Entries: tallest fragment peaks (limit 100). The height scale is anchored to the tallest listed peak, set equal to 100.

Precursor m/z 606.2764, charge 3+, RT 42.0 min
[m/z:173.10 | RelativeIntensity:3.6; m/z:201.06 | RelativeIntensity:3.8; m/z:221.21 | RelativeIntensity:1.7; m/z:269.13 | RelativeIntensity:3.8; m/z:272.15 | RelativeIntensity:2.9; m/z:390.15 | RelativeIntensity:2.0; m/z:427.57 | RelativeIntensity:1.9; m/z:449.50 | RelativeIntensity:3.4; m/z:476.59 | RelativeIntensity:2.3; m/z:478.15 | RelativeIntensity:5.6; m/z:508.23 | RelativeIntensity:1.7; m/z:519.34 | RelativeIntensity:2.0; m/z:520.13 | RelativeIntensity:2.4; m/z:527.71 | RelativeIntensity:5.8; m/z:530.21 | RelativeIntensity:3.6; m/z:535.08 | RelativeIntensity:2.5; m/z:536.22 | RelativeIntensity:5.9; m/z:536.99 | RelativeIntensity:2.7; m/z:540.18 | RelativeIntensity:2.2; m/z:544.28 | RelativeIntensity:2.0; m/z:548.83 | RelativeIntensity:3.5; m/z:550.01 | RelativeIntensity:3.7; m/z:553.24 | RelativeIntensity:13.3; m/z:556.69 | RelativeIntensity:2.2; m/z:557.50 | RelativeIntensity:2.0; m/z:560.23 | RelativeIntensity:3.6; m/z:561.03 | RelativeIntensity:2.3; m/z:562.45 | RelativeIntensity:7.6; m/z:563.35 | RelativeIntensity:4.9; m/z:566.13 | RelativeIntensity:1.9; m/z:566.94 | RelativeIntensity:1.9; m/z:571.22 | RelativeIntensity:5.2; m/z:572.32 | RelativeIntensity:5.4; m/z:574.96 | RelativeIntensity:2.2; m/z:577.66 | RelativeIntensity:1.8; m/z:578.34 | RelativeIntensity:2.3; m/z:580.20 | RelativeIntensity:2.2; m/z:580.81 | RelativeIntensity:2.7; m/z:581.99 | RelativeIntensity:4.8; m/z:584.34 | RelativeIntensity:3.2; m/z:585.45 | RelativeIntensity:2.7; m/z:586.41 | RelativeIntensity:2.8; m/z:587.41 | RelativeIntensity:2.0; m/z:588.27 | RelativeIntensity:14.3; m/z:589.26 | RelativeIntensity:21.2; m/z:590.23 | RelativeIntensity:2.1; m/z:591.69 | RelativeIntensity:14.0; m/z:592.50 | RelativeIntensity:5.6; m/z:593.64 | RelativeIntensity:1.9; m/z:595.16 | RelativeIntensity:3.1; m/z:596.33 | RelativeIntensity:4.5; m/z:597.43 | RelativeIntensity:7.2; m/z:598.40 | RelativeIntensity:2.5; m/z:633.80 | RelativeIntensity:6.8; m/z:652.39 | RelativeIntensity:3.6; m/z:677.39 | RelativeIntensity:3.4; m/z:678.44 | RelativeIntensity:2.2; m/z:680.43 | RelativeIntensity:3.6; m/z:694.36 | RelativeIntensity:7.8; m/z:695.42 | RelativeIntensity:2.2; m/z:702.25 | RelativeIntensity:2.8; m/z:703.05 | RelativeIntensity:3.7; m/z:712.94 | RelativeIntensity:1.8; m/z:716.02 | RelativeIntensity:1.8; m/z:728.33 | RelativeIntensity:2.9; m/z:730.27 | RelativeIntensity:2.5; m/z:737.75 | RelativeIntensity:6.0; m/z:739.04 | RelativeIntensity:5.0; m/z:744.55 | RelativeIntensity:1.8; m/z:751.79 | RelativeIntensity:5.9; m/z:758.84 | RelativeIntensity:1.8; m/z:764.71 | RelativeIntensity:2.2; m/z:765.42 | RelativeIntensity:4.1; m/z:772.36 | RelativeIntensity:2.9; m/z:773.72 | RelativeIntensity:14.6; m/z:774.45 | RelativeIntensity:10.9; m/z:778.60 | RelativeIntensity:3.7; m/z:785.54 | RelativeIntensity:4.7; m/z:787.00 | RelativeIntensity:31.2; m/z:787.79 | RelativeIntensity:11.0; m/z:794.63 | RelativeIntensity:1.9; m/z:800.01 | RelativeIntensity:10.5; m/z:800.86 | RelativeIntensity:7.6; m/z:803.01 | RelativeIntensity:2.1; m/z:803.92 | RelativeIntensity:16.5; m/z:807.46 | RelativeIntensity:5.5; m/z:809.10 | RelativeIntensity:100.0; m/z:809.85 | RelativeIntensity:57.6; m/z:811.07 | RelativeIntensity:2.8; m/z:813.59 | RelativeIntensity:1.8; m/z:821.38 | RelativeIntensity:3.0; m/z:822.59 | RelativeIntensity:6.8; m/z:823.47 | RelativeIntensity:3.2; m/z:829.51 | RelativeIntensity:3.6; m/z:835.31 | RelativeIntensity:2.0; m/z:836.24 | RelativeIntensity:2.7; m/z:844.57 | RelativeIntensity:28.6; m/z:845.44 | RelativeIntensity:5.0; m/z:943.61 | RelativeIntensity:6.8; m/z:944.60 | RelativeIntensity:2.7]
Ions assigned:
694.36  y(5)
807.46  y(6)
773.72  y(13)++
809.10  y(14)++
201.06  b(2)
272.15  b(3)
800.01  y(14)-H2O++
553.24  b(11)-H2O++
695.42  y(5) isotope
Ranking:
1. SLAAAPFADILWMETK with an iron(III) ion in place of three protons (+52.911 Da) (unlocalised): strong, 90%
Protein: Putative isocitrate lyase subunit B (aceAb, O07717)
Observed mass: 1815.807 Da

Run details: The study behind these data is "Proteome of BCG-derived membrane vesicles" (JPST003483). Origin (species): Mycobacterium tuberculosis variant bovis BCG. Conditions of this sample: strain: BCG; material: membrane vesicles; extract: SDS-PAGE in-gel tryptic digest. Proteins were cut into peptides with trypsin. Instrument for these spectra: LTQ Orbitrap Velos Pro. The fragment scans are low resolution (about ±0.5 m/z).